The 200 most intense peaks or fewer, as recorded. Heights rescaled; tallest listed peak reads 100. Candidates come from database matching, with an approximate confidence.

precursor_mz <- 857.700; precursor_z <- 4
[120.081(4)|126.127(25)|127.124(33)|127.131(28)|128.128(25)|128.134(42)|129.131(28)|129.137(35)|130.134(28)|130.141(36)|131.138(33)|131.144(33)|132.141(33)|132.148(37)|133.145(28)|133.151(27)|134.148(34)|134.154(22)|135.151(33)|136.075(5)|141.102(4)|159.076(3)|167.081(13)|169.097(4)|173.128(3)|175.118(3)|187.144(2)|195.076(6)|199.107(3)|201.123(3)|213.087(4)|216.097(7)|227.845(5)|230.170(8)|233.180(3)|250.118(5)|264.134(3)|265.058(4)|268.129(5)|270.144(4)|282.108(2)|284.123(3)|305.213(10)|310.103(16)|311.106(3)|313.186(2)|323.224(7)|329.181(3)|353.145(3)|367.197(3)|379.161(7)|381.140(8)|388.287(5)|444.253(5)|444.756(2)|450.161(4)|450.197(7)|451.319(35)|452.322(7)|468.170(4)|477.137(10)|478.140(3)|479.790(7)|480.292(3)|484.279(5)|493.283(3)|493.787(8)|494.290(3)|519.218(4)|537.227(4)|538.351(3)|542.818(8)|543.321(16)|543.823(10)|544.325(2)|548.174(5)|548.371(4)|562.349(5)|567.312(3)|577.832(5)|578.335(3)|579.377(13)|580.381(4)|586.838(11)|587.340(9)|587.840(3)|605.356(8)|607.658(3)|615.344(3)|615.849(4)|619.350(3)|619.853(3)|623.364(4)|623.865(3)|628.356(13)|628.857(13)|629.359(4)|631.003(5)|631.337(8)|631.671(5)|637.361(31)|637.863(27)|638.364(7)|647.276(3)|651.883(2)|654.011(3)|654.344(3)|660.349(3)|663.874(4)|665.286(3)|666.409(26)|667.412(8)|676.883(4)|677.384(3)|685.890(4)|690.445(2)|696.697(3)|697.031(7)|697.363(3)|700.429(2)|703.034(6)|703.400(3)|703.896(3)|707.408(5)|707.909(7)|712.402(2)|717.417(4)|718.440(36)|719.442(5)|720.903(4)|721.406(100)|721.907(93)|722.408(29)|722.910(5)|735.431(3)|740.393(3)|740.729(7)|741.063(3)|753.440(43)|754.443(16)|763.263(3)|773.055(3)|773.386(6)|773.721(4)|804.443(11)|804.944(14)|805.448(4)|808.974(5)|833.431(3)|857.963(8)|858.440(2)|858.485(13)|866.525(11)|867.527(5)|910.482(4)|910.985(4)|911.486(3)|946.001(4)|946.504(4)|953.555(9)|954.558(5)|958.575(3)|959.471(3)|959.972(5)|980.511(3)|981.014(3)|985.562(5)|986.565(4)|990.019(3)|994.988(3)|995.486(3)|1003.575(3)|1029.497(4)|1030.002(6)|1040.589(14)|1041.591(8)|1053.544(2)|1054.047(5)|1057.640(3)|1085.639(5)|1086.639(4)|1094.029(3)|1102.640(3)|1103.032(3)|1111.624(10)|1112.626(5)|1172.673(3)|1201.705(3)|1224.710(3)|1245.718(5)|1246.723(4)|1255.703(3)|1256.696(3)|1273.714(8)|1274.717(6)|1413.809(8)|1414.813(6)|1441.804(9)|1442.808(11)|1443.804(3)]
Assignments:
| m/z | ion |
|---|---|
| 126.13 | reporter |
| 127.12 | reporter |
| 127.13 | reporter |
| 128.13 | reporter |
| 128.13 | reporter |
| 129.13 | reporter |
| 129.14 | reporter |
| 130.13 | reporter |
| 130.14 | reporter |
| 131.14 | reporter |
| 131.14 | reporter |
| 132.14 | reporter |
| 132.15 | reporter |
| 133.15 | reporter |
| 133.15 | reporter |
| 134.15 | reporter |
| 134.15 | reporter |
| 135.15 | reporter |
| 141.10 | internal PA-CO |
| 159.08 | internal AS |
| 169.10 | internal PA |
| 173.13 | internal SL-CO |
| 199.11 | internal TP |
| 201.12 | internal SL |
| 213.09 | internal PD |
| 216.10 | internal SQ |
| 265.06 | internal PS(ph) |
| 270.14 | internal TPA |
| 284.12 | internal PDA |
| 305.21 | intact tag |
| 313.19 | internal NVV |
| 329.18 | internal SQL |
| 367.20 | internal TPAP |
| 444.25 | b5(2+) |
| 444.76 | b5(2+) 13C |
| 451.32 | y1 |
| 452.32 | y1 13C |
| 477.14 | internal PS(ph)PD |
| 478.14 | internal PS(ph)PD 13C |
| 493.79 | b6(2+) |
| 494.29 | b6(2+) 13C |
| 543.32 | b7(2+) |
| 543.82 | b7(2+) 13C |
| 544.33 | b7(2+) 13C2 |
| 548.17 | internal PS(ph)PDA |
| 562.35 | y2-NH3 |
| 577.83 | b8-H2O(2+) |
| 578.34 | b8-H2O(2+) 13C |
| 579.38 | y2 |
| 580.38 | y2 13C |
| 586.84 | b8(2+) |
| 587.34 | b8(2+) 13C |
| 587.84 | b8(2+) 13C2 |
| 628.36 | b9-H2O(2+) |
| 628.86 | b9-H2O(2+) 13C |
| 629.36 | b9-H2O(2+) 13C2 |
| 637.36 | b9(2+) |
| 637.86 | b9(2+) 13C |
| 638.36 | b9(2+) 13C2 |
| 666.41 | y3 |
| 667.41 | y3 13C |
| 676.88 | y10(2+) |
| 677.38 | y10(2+) 13C |
| 685.89 | b10(2+) |
| 712.40 | b11-H2O(2+) |
| 721.41 | b11(2+) |
| 721.91 | b11(2+) 13C |
| 722.41 | b11(2+) 13C2 |
| 722.91 | b11(2+) 13C3 |
| 735.43 | y4-H2O |
| 753.44 | y4 |
| 754.44 | y4 13C |
| 804.44 | b13-H3PO4(2+) |
| 804.94 | b13-H3PO4(2+) 13C |
| 805.45 | b13-H3PO4(2+) 13C2 |
| 866.53 | y5 |
| 867.53 | y5 13C |
| 910.48 | b15-H3PO4(2+) |
| 910.99 | b15-H3PO4(2+) 13C |
| 911.49 | b15-H3PO4(2+) 13C2 |
| 946.00 | b16-H3PO4(2+) |
| 946.50 | b16-H3PO4(2+) 13C |
| 953.56 | y6 |
| 954.56 | y6 13C |
| 959.47 | b15(2+) |
| 959.97 | b15(2+) 13C |
| 980.51 | y17-H3PO4(2+) |
| 981.01 | y17-H3PO4(2+) 13C |
| 994.99 | b16(2+) |
| 995.49 | b16(2+) 13C |
| 1029.50 | y17(2+) |
| 1030.00 | y17(2+) 13C |
| 1040.59 | y7 |
| 1041.59 | y7 13C |
| 1053.54 | b18-H3PO4(2+) |
| 1054.05 | b18-H3PO4(2+) 13C |
| 1057.64 | a7 |
| 1085.64 | b7 |
| 1086.64 | b7 13C |
| 1094.03 | b18-NH3(2+) |
| 1111.62 | y8 |
| 1112.63 | y8 13C |
| 1172.67 | b8 |
| 1224.71 | y9 |
| 1245.72 | a9 |
| 1246.72 | a9 13C |
| 1255.70 | b9-H2O |
| 1256.70 | b9-NH3 |
| 1273.71 | b9 |
| 1274.72 | b9 13C |
| 1413.81 | a11 |
| 1414.81 | a11 13C |
| 1441.80 | b11 |
| 1442.81 | b11 13C |
| 1443.80 | b11 13C2 |
Match: (tmtpro)-RTPNNVVSTPAPS(ph)PDASQLASSLSSQK(tmtpro)
Conf.: near certain, 99%
Other possibilities: none found
Modifications: a TMTpro tag on the N-terminus, phosphorylation on S13 and a TMTpro tag on K27 | Chemical formula: C130[13C]14H242N37[15N]4O52P | Share of listed intensity explained: 78% | Bond coverage: 19 of 26 | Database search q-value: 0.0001 | Source protein: LIM domain only protein 7 (LMO7, Q8WWI1)

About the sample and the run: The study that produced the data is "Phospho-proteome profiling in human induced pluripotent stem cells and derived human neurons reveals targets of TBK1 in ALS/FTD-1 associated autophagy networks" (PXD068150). Source organism: Homo sapiens. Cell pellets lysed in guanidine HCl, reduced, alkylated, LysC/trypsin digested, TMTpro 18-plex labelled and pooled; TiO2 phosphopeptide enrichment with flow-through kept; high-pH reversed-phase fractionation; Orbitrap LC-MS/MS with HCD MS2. Sample conditions: method: TMTpro 18-plex, Orbitrap HCD MS2. Protease: trypsin. The peptide ions were fragmented by HCD.